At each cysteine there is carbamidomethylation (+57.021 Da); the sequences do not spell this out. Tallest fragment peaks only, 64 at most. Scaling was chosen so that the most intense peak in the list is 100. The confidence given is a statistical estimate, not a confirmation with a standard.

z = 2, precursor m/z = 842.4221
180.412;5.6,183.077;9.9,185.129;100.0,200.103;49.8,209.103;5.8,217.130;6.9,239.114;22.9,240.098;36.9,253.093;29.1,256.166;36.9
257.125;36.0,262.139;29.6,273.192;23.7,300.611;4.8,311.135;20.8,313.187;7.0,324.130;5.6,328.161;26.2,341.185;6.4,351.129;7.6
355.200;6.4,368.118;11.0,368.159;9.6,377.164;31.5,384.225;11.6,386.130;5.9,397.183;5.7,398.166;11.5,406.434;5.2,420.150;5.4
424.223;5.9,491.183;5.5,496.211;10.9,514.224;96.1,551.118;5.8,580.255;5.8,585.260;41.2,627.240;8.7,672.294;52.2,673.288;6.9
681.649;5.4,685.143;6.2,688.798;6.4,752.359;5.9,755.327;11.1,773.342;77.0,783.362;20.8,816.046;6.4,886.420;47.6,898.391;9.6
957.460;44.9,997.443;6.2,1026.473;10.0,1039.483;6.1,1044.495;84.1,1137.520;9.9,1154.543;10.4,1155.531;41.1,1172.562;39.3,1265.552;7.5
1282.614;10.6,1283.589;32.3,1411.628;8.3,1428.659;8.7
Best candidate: ALAQQQSALTSAHDDK [high]
Formula: C69H114N22O27
Theoretical neutral mass: 1682.8224 Da
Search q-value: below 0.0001
From protein: ATP synthase, epsilon chain (LMXM_29_3600, E9B1D4)
Location: 144-159
Observed mass: 1682.830 Da
Order not shown by the fragments: A1-L2, D15-K16
Fragment matches:
180.412;5.6 [unassigned],183.077;9.9 [unassigned],185.129;100.0 [b2],200.103;49.8 [int(AQ)],209.103;5.8 [int(AH)],217.130;6.9 [unassigned],239.114;22.9 [unassigned],240.098;36.9 [unassigned],253.093;29.1 [int(HD)],256.166;36.9 [b3]
257.125;36.0 [int(QQ)],262.139;29.6 [y2],273.192;23.7 [unassigned],300.611;4.8 [unassigned],311.135;20.8 [unassigned],313.187;7.0 [int(LAQ)],324.130;5.6 [int(AHD)],328.161;26.2 [int(AQQ)],341.185;6.4 [unassigned],351.129;7.6 [unassigned]
355.200;6.4 [unassigned],368.118;11.0 [int(HDD)],368.159;9.6 [unassigned],377.164;31.5 [y3],384.225;11.6 [b4],386.130;5.9 [unassigned],397.183;5.7 [int(TSAH)],398.166;11.5 [unassigned],406.434;5.2 [unassigned],420.150;5.4 [unassigned]
424.223;5.9 [unassigned],491.183;5.5 [unassigned],496.211;10.9 [y4-H2O],514.224;96.1 [y4],551.118;5.8 [unassigned],580.255;5.8 [unassigned],585.260;41.2 [y5],627.240;8.7 [unassigned],672.294;52.2 [y6],673.288;6.9 [unassigned]
681.649;5.4 [unassigned],685.143;6.2 [unassigned],688.798;6.4 [unassigned],752.359;5.9 [unassigned],755.327;11.1 [y7-H2O],773.342;77.0 [y7],783.362;20.8 [unassigned],816.046;6.4 [unassigned],886.420;47.6 [y8],898.391;9.6 [unassigned]
957.460;44.9 [y9],997.443;6.2 [unassigned],1026.473;10.0 [y10-H2O],1039.483;6.1 [unassigned],1044.495;84.1 [y10],1137.520;9.9 [unassigned],1154.543;10.4 [y11-H2O],1155.531;41.1 [y11-NH3],1172.562;39.3 [y11],1265.552;7.5 [unassigned]
1282.614;10.6 [y12-H2O],1283.589;32.3 [y12-NH3],1411.628;8.3 [y13-NH3],1428.659;8.7 [y13]

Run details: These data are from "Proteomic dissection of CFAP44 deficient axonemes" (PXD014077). Derived from Leishmania mexicana MHOM/GT/2001/U1103. The sample: strain: MHOM/GT/2001/U1103 Cas9 T7; material: flagellar skeletons (axonemes) of promastigotes; genotype: parental (Cas9 T7); extract: detergent- and salt-insoluble flagellar skeleton fraction. Peptides were produced with trypsin as the protease. Run on Q Exactive, fragmented with HCD.